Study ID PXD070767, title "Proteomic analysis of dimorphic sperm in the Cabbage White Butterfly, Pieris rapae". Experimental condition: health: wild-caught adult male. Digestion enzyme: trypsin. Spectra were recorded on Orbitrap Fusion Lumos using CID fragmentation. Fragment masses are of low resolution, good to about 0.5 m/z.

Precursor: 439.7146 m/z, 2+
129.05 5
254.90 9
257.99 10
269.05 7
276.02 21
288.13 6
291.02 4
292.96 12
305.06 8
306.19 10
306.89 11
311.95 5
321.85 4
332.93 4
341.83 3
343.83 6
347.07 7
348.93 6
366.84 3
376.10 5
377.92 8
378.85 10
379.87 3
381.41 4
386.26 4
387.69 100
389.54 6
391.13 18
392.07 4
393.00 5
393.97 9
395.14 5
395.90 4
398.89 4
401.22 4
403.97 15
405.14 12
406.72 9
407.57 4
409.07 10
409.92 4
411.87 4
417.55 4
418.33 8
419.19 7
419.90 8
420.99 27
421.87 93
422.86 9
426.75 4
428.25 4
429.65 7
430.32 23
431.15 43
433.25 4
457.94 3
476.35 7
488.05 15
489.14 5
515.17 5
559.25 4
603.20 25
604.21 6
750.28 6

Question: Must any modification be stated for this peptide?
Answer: No modifications to list.

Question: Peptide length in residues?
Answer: Residues: 7.

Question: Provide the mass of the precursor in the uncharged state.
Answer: 877.415 Da, calculated as (m/z − 1.00728) × 2.

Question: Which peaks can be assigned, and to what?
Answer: y1-H2O 129.05 | b2-H2O or y2-H2O 257.99 | y2 or b2 276.02 | y3 or b3 391.13 | y4 488.05 | y4 isotope 489.14 | y5 or b5 603.20 | y6 750.28

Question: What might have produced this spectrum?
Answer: KFDPDEK
Estimated confidence: 0.98